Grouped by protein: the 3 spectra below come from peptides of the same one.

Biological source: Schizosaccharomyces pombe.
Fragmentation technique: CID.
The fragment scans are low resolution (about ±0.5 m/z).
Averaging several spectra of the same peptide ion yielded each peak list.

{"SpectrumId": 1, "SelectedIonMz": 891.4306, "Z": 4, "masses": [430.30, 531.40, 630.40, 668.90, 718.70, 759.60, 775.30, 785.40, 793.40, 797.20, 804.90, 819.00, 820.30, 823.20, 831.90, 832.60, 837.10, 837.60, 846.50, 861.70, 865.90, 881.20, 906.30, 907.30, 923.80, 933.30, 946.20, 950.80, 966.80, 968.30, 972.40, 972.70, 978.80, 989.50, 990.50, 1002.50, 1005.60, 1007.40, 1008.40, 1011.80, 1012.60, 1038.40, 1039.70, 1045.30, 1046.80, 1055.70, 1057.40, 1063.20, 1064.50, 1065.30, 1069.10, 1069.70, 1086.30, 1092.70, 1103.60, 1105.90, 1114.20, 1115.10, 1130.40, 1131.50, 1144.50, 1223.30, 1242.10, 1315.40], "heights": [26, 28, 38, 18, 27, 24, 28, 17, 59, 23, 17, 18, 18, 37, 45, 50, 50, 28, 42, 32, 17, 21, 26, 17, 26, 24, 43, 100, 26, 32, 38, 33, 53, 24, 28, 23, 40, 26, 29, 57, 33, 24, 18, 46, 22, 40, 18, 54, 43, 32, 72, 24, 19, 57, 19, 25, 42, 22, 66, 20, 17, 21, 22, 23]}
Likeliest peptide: DM[+15.9949]KEPADGTDFLVNLIDSPGHVDFSSEVTAALR (near certain)
Ions assigned:
y4: 430.30
y5: 531.40
y6: 630.40
b12²⁺: 668.90
y7: 759.60
b7-H2O: 785.40
y15²⁺: 793.40
b15²⁺: 831.90
y16²⁺: 837.10
y8: 846.50
y9 or a9: 933.30
b17²⁺: 946.20
y18²⁺: 950.80
b27³⁺: 978.80
b18²⁺: 989.50
y19²⁺: 1007.40
b28³⁺: 1011.80
b19²⁺: 1038.40
b29³⁺: 1045.30
y20²⁺: 1064.50
b30³⁺: 1069.10
b31³⁺: 1092.70
y21²⁺: 1114.20
b32³⁺: 1130.40
b11: 1223.30
b23²⁺: 1242.10

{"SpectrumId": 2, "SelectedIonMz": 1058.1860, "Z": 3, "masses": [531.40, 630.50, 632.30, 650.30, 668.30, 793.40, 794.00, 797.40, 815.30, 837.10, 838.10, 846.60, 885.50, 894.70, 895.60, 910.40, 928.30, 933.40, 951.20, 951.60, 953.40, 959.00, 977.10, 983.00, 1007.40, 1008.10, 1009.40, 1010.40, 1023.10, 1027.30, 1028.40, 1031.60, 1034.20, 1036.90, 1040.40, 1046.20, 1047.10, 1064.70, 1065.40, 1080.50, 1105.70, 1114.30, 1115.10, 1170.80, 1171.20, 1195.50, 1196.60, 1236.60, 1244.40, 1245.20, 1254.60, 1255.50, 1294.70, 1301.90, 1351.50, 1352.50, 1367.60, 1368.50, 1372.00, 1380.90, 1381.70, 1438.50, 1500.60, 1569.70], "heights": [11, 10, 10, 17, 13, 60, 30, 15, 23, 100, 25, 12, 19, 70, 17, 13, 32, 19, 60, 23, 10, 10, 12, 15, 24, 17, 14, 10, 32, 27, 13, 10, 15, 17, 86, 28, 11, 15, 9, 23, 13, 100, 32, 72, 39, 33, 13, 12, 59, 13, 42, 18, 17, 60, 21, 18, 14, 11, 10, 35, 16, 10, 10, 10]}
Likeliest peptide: EPADGTDFLVNLIDSPGHVDFSSEVTAALR (near certain)
Ions assigned:
y5: 531.40
y6: 630.50
b7-H2O: 668.30
y15²⁺: 793.40
b8-H2O: 815.30
y16²⁺: 837.10
y8: 846.60
y17²⁺: 894.70
y9: 933.40
y18²⁺: 951.20
y28³⁺: 983.00
y19²⁺: 1007.40
y20²⁺: 1064.70
y10: 1080.50
y21²⁺: 1114.30
y22²⁺: 1170.80
y11: 1195.50
y11 iso1: 1196.60
y23²⁺: 1244.40
b12-H2O: 1254.60
b12-H2O iso1: 1255.50
y12: 1294.70
y24²⁺: 1301.90
b13-H2O: 1367.60
b13-H2O iso1: 1368.50
y26²⁺: 1380.90
y27²⁺: 1438.50
b14: 1500.60
b15-H2O: 1569.70

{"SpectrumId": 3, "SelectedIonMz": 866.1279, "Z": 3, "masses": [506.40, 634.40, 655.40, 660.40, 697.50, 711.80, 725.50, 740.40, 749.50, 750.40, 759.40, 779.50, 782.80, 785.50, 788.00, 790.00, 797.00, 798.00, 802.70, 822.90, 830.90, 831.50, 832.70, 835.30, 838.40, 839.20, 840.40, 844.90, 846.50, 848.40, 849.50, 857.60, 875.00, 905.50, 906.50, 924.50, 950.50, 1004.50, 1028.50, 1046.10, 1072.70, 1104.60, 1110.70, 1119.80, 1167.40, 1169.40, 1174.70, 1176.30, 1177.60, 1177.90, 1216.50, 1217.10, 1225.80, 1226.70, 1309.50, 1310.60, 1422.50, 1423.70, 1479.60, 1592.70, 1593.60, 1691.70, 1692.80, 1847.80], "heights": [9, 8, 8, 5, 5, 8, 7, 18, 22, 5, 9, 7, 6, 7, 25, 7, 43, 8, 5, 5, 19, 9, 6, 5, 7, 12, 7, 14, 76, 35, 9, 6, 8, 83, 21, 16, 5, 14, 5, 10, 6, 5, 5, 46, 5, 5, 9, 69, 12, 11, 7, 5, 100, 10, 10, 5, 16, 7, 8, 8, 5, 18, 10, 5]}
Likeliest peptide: IEPIEDC[+57.0215]PAGNIIGLVGVDQFLVK (near certain)
Ions assigned:
y4: 506.40
y5: 634.40
b12²⁺: 655.40
b6: 697.50
b13²⁺: 711.80
b14²⁺: 740.40
y6 or y14-NH3²⁺: 749.50
b15-H2O²⁺: 788.00
b15²⁺: 797.00
y7-NH3: 831.50
b7-H2O: 839.20
b16²⁺: 846.50
y7: 848.40
y7 iso1: 849.50
b17²⁺: 875.00
y8: 905.50
y8 iso1: 906.50
b18²⁺: 924.50
y18²⁺: 950.50
y9: 1004.50
b20²⁺: 1046.10
y20²⁺: 1072.70
b21-H2O²⁺: 1110.70
b21²⁺: 1119.80
y11: 1174.70
b22²⁺: 1176.30
y22²⁺: 1177.60
b23²⁺: 1225.80
b12: 1309.50
b12 iso1: 1310.60
b13: 1422.50
b13 iso1: 1423.70
b14: 1479.60
b15: 1592.70
b15 iso1: 1593.60
b16: 1691.70
b16 iso1: 1692.80
b18: 1847.80

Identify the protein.
Elongation factor 2 (eft201, O14460).

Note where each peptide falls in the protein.
DMKEPADGTDFLVNLIDSPGHVDFSSEVTAALR (88-120), EPADGTDFLVNLIDSPGHVDFSSEVTAALR (91-120), IEPIEDCPAGNIIGLVGVDQFLVK (442-465).

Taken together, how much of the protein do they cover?
Covered: 57 of 842 residues = 7%.